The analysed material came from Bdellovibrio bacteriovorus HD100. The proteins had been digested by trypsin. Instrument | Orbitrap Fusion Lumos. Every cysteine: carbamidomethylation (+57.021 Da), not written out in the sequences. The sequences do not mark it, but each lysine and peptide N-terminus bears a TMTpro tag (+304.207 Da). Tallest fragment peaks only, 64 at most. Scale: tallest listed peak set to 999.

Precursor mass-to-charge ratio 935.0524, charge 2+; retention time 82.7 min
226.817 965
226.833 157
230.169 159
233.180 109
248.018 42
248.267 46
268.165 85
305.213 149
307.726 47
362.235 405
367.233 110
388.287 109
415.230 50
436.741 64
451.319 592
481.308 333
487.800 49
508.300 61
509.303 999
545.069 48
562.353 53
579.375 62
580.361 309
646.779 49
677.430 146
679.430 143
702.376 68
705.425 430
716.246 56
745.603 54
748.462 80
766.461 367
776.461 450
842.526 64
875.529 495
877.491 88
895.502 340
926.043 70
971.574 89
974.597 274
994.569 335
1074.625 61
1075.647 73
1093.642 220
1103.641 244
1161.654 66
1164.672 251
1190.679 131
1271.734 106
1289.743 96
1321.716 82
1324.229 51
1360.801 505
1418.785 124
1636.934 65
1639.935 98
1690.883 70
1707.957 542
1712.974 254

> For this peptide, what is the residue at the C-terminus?
The residue is lysine (K).

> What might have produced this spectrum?
GFPVAVVESVEK
Match confidence: high, 99%
Competing matches: none found

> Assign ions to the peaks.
{"451.319": "y1", "580.361": "y2", "679.430": "y3", "766.461": "y4", "895.502": "y5", "994.569": "y6", "1093.642": "y7", "1164.672": "y8", "1360.801": "y10", "362.235": "b1", "509.303": "b2", "705.425": "b4", "776.461": "b5", "875.529": "b6", "974.597": "b7", "1103.641": "b8", "1190.679": "b9", "1289.743": "b10", "1418.785": "b11", "562.353": "y2-H2O", "877.491": "y5-H2O", "1271.734": "b10-H2O", "481.308": "a2", "677.430": "a4", "748.462": "a5", "1075.647": "a8", "926.043": "parent-H2O 2+", "268.165": "int. PVA", "367.233": "int. PVAV", "415.230": "int. FPVA", "305.213": "tag ion"}

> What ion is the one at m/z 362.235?
The ion b1 gives the peak at m/z 362.235; it corresponds to the first residue (G), charge 1+.

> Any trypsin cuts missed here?
Count: 0.

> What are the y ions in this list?
y1, y2, y3, y4, y5, y6, y7, y8 and y10.